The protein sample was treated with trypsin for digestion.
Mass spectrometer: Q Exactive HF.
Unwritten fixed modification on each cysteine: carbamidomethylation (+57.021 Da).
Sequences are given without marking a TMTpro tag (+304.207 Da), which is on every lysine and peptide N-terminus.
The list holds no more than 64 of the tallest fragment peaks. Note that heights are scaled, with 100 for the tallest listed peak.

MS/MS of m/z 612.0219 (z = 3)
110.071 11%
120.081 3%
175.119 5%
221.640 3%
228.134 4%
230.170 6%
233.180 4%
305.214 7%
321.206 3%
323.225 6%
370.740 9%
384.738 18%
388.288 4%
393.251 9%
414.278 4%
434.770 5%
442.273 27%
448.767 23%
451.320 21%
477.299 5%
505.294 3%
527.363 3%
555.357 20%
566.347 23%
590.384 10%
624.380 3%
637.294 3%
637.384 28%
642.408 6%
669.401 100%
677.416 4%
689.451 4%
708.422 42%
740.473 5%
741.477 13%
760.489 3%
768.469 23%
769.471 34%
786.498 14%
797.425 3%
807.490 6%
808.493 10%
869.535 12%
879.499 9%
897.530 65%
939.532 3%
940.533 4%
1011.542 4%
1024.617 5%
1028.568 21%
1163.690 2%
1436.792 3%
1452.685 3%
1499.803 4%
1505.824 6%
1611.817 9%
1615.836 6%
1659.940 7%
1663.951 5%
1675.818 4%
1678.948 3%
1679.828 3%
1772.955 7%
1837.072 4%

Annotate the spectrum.
imm(H) 110.07 | b1^2 221.64 | internal LN 228.13 | whole tag 305.21 | b4^2 384.74 | a1 414.28 | b1 442.27 | b5^2 448.77 | y1 451.32 | a2 527.36 | b2 555.36 | y2 566.35 | y3 637.38 | b3 669.40 | y4 708.42 | a4 740.47 | b4 768.47 | y5 807.49 | b5-17 879.50

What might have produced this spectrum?
HLNVQMVAADK, near certain, 99%

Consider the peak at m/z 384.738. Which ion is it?
m/z 384.738 is b4^2: the first 4 residues (HLNV), charge 2+.

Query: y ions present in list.
y1, y2, y3, y4 and y5.

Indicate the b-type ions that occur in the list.
b1, b2, b3, b4 and b5.

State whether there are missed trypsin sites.
No missed cleavages.